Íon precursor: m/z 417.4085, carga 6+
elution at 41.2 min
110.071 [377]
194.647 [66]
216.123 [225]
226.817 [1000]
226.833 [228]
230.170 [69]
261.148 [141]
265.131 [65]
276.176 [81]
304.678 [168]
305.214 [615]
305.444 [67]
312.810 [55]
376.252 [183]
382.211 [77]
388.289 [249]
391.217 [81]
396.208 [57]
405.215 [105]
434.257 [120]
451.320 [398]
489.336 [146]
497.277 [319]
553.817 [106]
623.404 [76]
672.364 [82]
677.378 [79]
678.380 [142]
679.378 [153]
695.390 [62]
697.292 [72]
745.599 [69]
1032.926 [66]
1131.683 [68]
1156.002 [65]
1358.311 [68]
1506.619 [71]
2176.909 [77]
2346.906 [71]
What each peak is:
y(1) +K(+304.21): 451.320
y(3) +DE: 695.390
b(1) +(+304.21)-E: 434.257
b(3) +HT: 672.364
b(4)(2+) +H: 405.215
b(6)(2+) +LA: 497.277
b(7)(2+) +L: 553.817
y(3)-H2O: 677.378
b(4)-H2O(2+): 396.208
imm(H): 110.071
whole tag: 305.214
Putative IDs:
1) (+304.21)-EHTHLALHK(+304.21)EDEK(+304.21) - 0.99
Modifications: a TMTpro tag on the N-terminus, a TMTpro tag on K9 and a TMTpro tag on K13 | Molecular formula: C92[13C]21H182N24[15N]6O32 | Calculated monoisotopic mass: 2498.4063 Da | Error: +0.4 ppm | Matched intensity: 37% | Backbone bonds with an ion: 7 of 12 | Measured neutral mass: 2498.407 Da | Residues the ladder does not order: H2-T3, L5-A6, H8-E10, D11-E12

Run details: Protease: trypsin. Spectra from Orbitrap Fusion Lumos.